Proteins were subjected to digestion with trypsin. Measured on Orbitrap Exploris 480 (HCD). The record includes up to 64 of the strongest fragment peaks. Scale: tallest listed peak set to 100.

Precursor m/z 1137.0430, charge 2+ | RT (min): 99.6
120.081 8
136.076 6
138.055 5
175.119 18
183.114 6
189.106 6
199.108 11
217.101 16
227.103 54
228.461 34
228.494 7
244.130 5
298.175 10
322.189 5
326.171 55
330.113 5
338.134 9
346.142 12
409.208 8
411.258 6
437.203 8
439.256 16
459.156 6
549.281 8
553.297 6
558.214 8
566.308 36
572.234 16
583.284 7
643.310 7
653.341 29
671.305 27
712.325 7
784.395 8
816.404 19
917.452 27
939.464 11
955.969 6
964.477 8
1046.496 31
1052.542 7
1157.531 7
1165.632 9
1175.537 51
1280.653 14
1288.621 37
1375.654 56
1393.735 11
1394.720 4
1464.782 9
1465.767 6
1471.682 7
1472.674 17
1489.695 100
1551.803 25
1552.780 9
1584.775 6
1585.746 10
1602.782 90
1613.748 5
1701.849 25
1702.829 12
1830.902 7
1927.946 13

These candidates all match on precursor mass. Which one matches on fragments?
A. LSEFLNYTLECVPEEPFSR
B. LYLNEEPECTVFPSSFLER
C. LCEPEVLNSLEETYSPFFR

C
Matched fragment ions of the b and y series: 1 for A, 2 for B and 21 for C.

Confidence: 99%
What each peak is:
175.119	y1 +R
322.189	y2 +F
566.308	y4 +PF
653.341	y5 +S
816.404	y6 +Y
917.452	y7 +T
1046.496	y8 +E
1175.537	y9 +E
1288.621	y10 +L
1375.654	y11 +S
1489.695	y12 +N
1602.782	y13 +L
1701.849	y14 +V
1830.902	y15 +E
1927.946	y16 +P
964.477	y16^2
217.101	b2 +LC
346.142	b3 +E
572.234	b5 +PE
671.305	b6 +V
784.395	b7 +L
549.281	y4-NH3
1157.531	y9-H2O
1471.682	y12-H2O
1472.674	y12-NH3
1584.775	y13-H2O
1585.746	y13-NH3
955.969	y16-NH3^2
189.106	a2
643.310	a6
199.108	EP-CO internal
227.103	EP internal
326.171	PEV internal
330.113	CEP internal
439.256	PEVL internal
459.156	CEPE internal
553.297	PEVLN internal
120.081	immonium F
136.076	immonium Y